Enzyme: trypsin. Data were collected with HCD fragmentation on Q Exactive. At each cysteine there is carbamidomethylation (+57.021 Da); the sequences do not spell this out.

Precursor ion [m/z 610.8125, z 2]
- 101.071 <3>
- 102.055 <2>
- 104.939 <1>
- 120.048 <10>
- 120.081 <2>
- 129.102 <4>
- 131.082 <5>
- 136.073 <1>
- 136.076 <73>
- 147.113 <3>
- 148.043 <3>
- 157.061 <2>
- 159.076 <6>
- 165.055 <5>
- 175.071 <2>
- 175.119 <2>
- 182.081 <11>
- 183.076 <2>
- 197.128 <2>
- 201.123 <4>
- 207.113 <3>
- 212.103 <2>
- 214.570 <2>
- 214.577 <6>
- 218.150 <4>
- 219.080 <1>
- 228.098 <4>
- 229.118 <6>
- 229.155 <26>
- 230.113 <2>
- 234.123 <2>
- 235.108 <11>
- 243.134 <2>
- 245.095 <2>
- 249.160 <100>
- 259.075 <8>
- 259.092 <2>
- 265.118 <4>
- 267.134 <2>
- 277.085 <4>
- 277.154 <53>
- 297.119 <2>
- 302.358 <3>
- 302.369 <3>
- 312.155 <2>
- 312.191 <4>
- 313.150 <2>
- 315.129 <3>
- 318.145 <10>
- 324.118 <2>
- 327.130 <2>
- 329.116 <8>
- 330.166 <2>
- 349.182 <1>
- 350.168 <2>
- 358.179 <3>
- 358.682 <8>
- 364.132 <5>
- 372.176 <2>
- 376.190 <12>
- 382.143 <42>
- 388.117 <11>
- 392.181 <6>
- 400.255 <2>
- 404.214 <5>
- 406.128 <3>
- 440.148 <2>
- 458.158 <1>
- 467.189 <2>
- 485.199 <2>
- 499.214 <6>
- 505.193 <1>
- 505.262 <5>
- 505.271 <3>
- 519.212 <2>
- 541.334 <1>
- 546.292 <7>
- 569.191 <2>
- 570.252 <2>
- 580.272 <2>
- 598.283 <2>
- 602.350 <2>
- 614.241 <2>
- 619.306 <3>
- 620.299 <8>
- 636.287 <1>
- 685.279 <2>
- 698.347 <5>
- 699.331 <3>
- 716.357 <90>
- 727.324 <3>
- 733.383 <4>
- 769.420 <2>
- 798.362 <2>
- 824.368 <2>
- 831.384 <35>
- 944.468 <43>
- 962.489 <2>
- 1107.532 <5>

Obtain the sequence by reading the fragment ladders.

For the precursor at m/z 610.8125 in charge state 2+, the neutral mass is 1219.610 Da.

y series read C-terminus first; origin at water plus a proton (19.018):
y1 147.113: +128.095 = K
y2 218.150: +71.037 = A
y(n) 404.214: +186.064 = a gap (could be W, or A + D, or E + G, in either order)
y(n) 619.306: +215.092 = a gap (could be N + T, or Q + S, in either order)
y(n) 831.384: +212.078 = a gap (could be D + P, in either order)
y(n) 944.468: +113.084 = L/I
y(n) 1107.532: +163.064 = Y
End of the y ladder to MH+: 113.09 = L/I

Beginning at a proton (1.007), read the b ions from the N-terminus:
b2 277.154: +276.147 = a gap (could be L/I + Y, in either order)
b4 505.262: +228.108 = a gap (could be D + L/I, or E + V, or M + P, in either order)
b6 716.357: +211.095 = a gap (could be N + P, in either order)

Joining the ladders at b 505.262 and y 831.384: 115.02 = D
Joining the ladders at b 505.262 and y 619.306: 97.06 = P
Joining the ladders at b 716.357 and y 619.306: 114.04 = N
Joining the ladders at b 716.357 and y 404.214: 101.05 = T

These steps get as far as LYLDPNT[186.064 Da]AK, leaving the gaps open. Each L may be isoleucine.

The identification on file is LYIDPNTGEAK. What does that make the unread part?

GE weighs 186.064, for the gap of 186.064.
Total: 1219.608 Da calculated, 1219.610 Da from the precursor.

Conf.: 0.99
Ions assigned:
a2+ 249.160
b6+ 716.357
imm(Y) 136.076
b2+ 277.154
y9+ 944.468
y8+ 831.384
y7++ 358.682
int TG 159.076
int PNTGE 499.214
int ID 229.118
int YID 392.181
int TG-CO 131.082
b4+ 505.262
y4+ 404.214
b6-H2O+ 698.347
y10+ 1107.532
y2+ 218.150
y2-NH3+ 201.123
y1-H2O+ 129.102
y1+ 147.113
y6+ 619.306
b6-NH3+ 699.331
int PN 212.103
int PNT 313.150
int PNTGEA 570.252
imm(E) 102.055
int DPN 327.130
y7-NH3++ 350.168
y3-NH3+ 330.166